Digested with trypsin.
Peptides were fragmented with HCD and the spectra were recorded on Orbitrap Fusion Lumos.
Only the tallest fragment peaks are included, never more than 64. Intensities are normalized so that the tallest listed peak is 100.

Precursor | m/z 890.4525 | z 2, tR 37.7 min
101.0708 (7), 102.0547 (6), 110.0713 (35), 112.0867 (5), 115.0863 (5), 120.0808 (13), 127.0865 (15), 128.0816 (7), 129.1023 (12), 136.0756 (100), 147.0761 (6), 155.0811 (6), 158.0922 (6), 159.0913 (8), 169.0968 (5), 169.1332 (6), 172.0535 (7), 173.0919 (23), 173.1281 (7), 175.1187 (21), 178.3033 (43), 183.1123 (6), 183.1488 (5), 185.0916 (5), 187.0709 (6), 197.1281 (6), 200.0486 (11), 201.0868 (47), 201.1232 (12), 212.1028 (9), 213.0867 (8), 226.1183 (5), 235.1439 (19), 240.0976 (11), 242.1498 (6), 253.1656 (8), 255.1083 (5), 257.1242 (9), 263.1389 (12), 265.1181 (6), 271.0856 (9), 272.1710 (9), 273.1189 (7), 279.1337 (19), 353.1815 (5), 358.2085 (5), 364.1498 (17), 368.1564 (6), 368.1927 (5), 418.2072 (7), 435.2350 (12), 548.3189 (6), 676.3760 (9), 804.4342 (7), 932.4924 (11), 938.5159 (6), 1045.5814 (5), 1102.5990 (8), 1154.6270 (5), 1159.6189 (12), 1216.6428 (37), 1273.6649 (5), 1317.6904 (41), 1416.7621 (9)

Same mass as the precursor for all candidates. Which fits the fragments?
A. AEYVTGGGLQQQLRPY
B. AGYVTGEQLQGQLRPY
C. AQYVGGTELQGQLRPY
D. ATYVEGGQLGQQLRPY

Option A: AEYVTGGGLQQQLRPY. Matched fragment ions of the b and y series: 14 for A, 5 for B, 4 for C and 9 for D.

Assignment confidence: 99%
Assignments:
136.0756,imm(Y)
201.0868,b2+
1317.6904,y12+
1216.6428,y11+
173.0919,a2+
235.1439,internal YV-CO
279.1337,y2+
364.1498,b3+
435.2350,y3+
263.1389,internal YV
201.1232,internal VT
1159.6189,y10+
932.4924,y7+
676.3760,y5+
1416.7621,y13+
257.1242,internal QQ
1102.5990,y9+
173.1281,internal VT-CO
273.1189,internal TGGG
101.0708,imm(Q)
418.2072,y3-NH3+
804.4342,y6+
242.1498,internal LQ
102.0547,imm(E)
183.1123,internal VT-H2O
548.3189,y4+
112.0867,imm(R-NH3)
1045.5814,y8+